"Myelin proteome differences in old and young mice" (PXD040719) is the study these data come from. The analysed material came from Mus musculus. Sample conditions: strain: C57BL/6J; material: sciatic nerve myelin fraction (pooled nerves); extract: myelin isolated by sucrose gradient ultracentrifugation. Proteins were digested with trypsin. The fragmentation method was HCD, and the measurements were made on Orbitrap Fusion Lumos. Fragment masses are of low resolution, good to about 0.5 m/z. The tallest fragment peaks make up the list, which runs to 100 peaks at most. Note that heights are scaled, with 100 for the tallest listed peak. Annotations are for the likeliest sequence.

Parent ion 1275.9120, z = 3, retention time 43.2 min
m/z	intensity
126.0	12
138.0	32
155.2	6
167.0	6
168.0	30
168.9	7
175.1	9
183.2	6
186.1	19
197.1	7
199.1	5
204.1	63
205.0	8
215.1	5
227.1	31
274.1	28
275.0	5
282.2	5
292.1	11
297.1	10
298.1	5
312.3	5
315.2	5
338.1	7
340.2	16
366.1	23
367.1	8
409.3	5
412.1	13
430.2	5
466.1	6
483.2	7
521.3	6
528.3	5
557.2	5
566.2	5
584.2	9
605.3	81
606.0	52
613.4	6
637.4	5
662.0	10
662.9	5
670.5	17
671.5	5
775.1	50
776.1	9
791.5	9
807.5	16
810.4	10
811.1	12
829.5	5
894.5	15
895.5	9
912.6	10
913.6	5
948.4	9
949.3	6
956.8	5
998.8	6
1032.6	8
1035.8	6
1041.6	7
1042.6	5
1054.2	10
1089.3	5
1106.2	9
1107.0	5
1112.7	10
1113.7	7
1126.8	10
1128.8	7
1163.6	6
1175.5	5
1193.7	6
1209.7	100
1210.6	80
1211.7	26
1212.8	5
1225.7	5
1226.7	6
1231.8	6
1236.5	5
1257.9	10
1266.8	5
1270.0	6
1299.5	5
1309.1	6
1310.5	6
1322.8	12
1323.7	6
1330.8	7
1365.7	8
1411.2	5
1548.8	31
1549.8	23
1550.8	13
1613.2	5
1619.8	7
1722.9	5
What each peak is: 1209.7 = y11, 605.3 = y11²⁺, 1210.6 = y11 13C, 775.1 = y14²⁺, 1548.8 = y14, 1549.8 = y14 13C, 670.5 = y6, 807.5 = y7, 894.5 = y8, 412.1 = b4-H2O, 1322.8 = y12, 662.0 = y12²⁺, 1112.7 = y10, 297.1 = b3-H2O, 912.6 = y17²⁺, 584.2 = b6-H2O, 948.4 = y18²⁺, 175.1 = y1, 895.5 = y8 13C, 1106.2 = y21²⁺, 338.1 = y2, 1041.6 = y9, 1113.7 = y10 13C, 1619.8 = y15, 483.2 = b5-H2O, 613.4 = y5, 998.8 = y19²⁺, 521.3 = y9²⁺, 1323.7 = y12 13C, 430.2 = b4, 315.2 = b3, 409.3 = y3, 1722.9 = y16, 671.5 = y6 13C, 1042.6 = y9 13C
Best candidate: EGQDATACEVNPLACLSQTATCAPEIPAFSHGGFAYR [99%]
Mods: none | Formula: C164H249N45O55S3 | Precursor error: -2.4 ppm | Cleavages seen: 20 of 36 | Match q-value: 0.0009 | Protein match: Amine oxidase [copper-containing] 3 (Aoc3, O70423) | Protein positions: 727-763 | Neutral mass: 3824.714 Da